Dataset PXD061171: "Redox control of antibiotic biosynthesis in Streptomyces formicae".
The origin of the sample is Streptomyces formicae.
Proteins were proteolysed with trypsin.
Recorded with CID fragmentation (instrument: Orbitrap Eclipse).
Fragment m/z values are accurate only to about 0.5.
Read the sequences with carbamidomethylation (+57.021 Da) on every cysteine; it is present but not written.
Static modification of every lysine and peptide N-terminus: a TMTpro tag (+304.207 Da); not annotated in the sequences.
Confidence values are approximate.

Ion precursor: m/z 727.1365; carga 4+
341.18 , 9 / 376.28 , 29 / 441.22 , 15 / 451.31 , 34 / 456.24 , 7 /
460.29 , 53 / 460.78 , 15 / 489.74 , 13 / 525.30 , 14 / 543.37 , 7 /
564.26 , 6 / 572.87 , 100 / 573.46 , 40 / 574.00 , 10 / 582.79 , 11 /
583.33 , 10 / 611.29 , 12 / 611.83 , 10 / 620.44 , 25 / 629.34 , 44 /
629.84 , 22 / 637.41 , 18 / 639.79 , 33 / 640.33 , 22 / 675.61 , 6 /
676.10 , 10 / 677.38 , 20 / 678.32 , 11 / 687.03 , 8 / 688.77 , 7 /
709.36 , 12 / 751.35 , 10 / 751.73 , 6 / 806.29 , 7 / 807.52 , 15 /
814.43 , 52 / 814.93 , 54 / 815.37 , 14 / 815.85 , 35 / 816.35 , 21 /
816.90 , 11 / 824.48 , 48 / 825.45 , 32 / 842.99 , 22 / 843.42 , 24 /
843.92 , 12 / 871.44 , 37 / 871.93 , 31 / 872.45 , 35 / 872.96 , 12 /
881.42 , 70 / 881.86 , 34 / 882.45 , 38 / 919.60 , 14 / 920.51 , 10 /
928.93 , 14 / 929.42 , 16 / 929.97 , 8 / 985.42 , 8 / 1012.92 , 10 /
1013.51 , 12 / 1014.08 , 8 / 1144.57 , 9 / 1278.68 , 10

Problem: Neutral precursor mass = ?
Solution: That works out to 2904.517 Da: (m/z − 1.00728) × 4.

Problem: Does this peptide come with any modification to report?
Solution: None.

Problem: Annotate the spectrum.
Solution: y1 +K at 451.31, y2 +W at 637.41, y3 +N at 751.35, y5 +PA at 919.60, y5^2+ at 460.29, y7 +PQ at 1144.57, y7^2+ at 572.87, y8^2+ +L at 629.34, y11^2+ +PSW at 814.93, y12^2+ +G at 843.42, y13^2+ +G at 871.44, y14^2+ +D at 928.93, y16^2+ +PA at 1013.51, b1 +A at 376.28, b4 +PFG at 677.38, b5 +F at 824.48, b11 at 1278.68, b11^2+ at 639.79, b12^2+ +P at 688.77, b15^2+ +SWL at 881.86, b4 13C at 678.32, b5 13C at 825.45

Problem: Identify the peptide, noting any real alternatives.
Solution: APFGFGPADGGPSWLPQPANWK, 99%

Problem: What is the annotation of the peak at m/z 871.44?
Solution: The identity of the m/z 871.44 peak is y13^2+: the last 13 residues (GGPSWLPQPANWK), charge 2+.

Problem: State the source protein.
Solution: Alpha-glucosidase (KY5_2226, A0A291Q728), residues 422 to 443.

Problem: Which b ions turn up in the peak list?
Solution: b1, b4, b5, b11, b12 and b15.

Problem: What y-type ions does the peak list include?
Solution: y1, y2, y3, y5, y7, y8, y11, y12, y13, y14 and y16.